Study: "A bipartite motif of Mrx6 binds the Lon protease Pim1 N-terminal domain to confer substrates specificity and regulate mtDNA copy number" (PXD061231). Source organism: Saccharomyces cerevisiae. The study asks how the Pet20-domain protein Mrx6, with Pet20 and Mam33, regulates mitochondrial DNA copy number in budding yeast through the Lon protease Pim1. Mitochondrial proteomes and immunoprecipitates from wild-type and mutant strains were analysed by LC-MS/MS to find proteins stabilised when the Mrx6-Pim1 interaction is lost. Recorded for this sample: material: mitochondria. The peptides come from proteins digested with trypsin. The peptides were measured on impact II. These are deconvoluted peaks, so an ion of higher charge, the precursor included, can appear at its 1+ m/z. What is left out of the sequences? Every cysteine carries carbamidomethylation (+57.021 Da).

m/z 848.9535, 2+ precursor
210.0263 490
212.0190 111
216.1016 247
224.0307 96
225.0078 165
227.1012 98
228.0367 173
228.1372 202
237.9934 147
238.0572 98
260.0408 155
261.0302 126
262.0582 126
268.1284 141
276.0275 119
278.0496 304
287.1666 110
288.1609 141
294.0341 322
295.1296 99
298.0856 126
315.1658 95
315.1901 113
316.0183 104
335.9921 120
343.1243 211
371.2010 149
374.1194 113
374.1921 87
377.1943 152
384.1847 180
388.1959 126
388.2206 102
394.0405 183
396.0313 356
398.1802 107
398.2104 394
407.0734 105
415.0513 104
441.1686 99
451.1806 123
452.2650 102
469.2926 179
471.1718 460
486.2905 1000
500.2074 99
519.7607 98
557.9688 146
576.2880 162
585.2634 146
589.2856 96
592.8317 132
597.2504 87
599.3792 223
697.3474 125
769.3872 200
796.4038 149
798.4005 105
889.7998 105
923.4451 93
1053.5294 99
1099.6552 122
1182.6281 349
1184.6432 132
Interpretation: SLSQVPEDEILPELK
Confidence in the match: 0.90
Modified residues: none; Monoisotopic mass: 1695.8931 Da; Error: -0.4 ppm; Bonds covered: 4 of 14; From protein: Small ribosomal subunit protein uS2m (MRP4, P32902); Protein positions: 60-74; Precursor neutral mass: 1695.892 Da
What each peak is: 486.2905: y4; 599.3792: y5; 1182.6281: y10; 288.1609: b3; 398.2104: b4-H2O